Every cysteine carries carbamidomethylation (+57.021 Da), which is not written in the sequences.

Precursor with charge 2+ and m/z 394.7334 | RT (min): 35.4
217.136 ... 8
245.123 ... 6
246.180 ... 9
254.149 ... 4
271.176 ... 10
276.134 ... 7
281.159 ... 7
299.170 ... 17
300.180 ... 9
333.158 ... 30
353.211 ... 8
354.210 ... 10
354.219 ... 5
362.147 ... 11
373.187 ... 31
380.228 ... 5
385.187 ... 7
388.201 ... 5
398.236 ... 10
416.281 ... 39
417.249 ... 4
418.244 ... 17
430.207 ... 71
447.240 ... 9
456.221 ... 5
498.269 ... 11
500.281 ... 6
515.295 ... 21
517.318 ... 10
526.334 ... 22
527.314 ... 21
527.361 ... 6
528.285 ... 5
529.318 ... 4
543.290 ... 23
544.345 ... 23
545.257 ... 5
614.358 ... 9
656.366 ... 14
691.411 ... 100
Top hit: PFQAVVK
Certainty: 0.70
Peak identities: 217.136 -> a2+; 246.180 -> y2+; 276.134 -> internal FQ; 299.170 -> internal QAV; 373.187 -> b3+; 398.236 -> internal QAVV; 416.281 -> y4+; 515.295 -> a5+; 527.314 -> y5-NH3+; 543.290 -> b5+; 544.345 -> y5+; 691.411 -> y6+

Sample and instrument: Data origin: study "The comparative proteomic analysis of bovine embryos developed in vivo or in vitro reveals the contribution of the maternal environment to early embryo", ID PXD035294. Sample organism: Bos taurus. Conditions of this sample: material: pool of 4 embryos; time: blastocyst. The proteins underwent trypsin digestion. Instrument used: timsTOF.